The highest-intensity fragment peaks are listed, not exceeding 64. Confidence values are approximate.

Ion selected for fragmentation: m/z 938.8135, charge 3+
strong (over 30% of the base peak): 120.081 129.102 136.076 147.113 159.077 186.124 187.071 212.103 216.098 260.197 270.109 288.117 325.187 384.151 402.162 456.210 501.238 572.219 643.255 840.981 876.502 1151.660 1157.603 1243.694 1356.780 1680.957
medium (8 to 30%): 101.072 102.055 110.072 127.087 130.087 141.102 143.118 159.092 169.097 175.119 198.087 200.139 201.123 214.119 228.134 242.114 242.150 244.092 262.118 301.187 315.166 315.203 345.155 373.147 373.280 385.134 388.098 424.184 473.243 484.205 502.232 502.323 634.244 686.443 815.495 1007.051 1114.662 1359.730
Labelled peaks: y1+ +K (147.113) | y2+ +L (260.197) | y3+ +L (373.280) | y4+ +E (502.323) | y6+ +AL (686.443) | y7+ +E (815.495) | y9+ +NK[Carbamidomethyl] (1114.662) | y10+ +E (1243.694) | y11+ +L (1356.780) | y14+ +PNI (1680.957) | y14++ (840.981) | y15++ +A (876.502) | y18++ +GGF (1007.051) | y21++ +GDE (1157.603) | b2+ +DA (187.071) | b3+ +T (288.117) | b4+ +N (402.162) | b5+ +V (501.238) | y1-H2O+ (129.102) | y1-NH3+ (130.087) | b3-H2O+ (270.109) | b4-H2O+ (384.151) | b4-NH3+ (385.134) | b5-NH3+ (484.205) | a2+ (159.077) | int(AP-CO) (141.102) | int(AP) (169.097) | int(NV-CO) (186.124) | int(TN-H2O) (198.087) | int(NI-CO) (200.139) | int(PN) (212.103) | int(NV) (214.119) | int(TN) (216.098) | int(NI) (228.134) | int(EN) (244.092) | int(GGF) (262.118) | int(K[Carbamidomethyl]E) (315.166) | int(PNI) (325.187) | imm(E) (102.055) | imm(F) (120.081)
Candidates:
- DATNVGDEGGFAPNILENK[Carbamidomethyl]EALELLK | 60%
- DATNVGDEGGFAPNILE[Carbamidomethyl]NKEALELLK | 10%
- anything else | 30%
Precursor neutral mass: 2813.419 Da

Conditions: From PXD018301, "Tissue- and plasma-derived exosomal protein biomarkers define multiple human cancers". Species listed for the study: Homo sapiens and Mus musculus. The sample: strain: 4T1 (breast cancer cell line); material: exosomes from cell culture supernatant; extract: sequential ultracentrifugation, tryptic digest. Proteins were cut into peptides with trypsin. The fragmentation method was HCD.